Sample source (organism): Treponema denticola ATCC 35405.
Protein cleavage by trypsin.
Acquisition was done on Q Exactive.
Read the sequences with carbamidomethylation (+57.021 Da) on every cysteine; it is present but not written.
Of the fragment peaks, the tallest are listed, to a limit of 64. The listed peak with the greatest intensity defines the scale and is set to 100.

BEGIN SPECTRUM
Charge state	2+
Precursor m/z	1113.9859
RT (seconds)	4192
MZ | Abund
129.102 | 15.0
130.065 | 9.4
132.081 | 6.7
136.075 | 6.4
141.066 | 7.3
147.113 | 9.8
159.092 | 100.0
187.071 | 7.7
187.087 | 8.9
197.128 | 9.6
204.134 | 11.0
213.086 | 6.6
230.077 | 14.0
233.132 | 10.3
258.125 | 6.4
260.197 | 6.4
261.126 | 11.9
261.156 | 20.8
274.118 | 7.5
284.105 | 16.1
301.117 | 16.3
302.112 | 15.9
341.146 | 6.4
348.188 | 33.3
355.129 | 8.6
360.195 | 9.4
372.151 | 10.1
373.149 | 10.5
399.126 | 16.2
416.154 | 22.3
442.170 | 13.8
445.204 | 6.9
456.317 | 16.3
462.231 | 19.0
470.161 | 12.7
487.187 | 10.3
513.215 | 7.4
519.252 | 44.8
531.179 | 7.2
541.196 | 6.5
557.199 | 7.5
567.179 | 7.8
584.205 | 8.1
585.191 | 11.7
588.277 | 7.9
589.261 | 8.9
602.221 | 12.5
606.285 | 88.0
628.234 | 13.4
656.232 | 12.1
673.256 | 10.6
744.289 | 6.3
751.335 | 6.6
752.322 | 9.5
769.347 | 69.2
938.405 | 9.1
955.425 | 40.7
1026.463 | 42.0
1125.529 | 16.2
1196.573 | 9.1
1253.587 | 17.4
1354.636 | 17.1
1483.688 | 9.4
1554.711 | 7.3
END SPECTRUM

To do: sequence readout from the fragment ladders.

A neutral mass of 2225.957 Da follows from the precursor at m/z 1113.9859 with charge 2+.

y ladder, starting at 19.018 for water plus a proton, read from the C-terminus:
y1 147.113: +128.095 = K
y2 204.134: +57.021 = G
y3 261.156: +57.022 = G
y4 348.188: +87.032 = S
y5 462.231: +114.043 = N
y6 519.252: +57.021 = G
y7 606.285: +87.033 = S
y8 769.347: +163.062 = Y
y9 955.425: +186.078 = W
y10 1026.463: +71.038 = A
y11 1125.529: +99.066 = V
y12 1196.573: +71.044 = A
y13 1253.587: +57.014 = G
y14 1354.636: +101.049 = T
y15 1483.688: +129.052 = E
y16 1554.711: +71.023 = A
From the final y ion to the whole peptide (MH+): 672.25 = a gap (residues unknown)

Take a proton (1.007) as the start and read the b series from the N-terminus:
b? 187.071: +186.064 = a gap that could be W, or A + D, or E + G
b? 373.149: +186.078 = W
b? 602.221: +229.072 = a gap that could be D + N
b? 673.256: +71.035 = A
b? 744.289: +71.033 = A

What the steps support is [186.064 Da]W[229.072 Da]AAETGAVAWYSGNSGGK; they leave the rest open.

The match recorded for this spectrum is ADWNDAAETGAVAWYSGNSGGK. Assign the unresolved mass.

AD weighs 186.064, for the gap of 186.064.
ND weighs 229.070, for the gap of 229.072.
Calculated mass 2225.961 Da; observed 2225.957 Da.

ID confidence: 99%
Labelled peaks: 129.102 [y_1-H2O], 136.075 [imm(Y)], 147.113 [y_1], 159.092 [imm(W)], 187.071 [b_2], 204.134 [y_2], 230.077 [ND internal], 258.125 [AW internal], 261.156 [y_3], 274.118 [DW-CO internal], 302.112 [DW internal], 348.188 [y_4], 372.151 [NDAA internal], 373.149 [b_3], 416.154 [DWN internal], 445.204 [y_5-NH3], 462.231 [y_5], 470.161 [b_4-NH3], 519.252 [y_6], 531.179 [DWND internal], 584.205 [b_5-H2O], 585.191 [b_5-NH3], 588.277 [y_7-H2O], 589.261 [y_7-NH3], 602.221 [b_5], 606.285 [y_7], 656.232 [b_6-NH3], 673.256 [b_6], 744.289 [b_7], 751.335 [y_8-H2O], 752.322 [y_8-NH3], 769.347 [y_8], 938.405 [y_9-NH3], 955.425 [y_9], 1026.463 [y_10], 1125.529 [y_11], 1196.573 [y_12], 1253.587 [y_13], 1354.636 [y_14], 1483.688 [y_15], 1554.711 [y_16]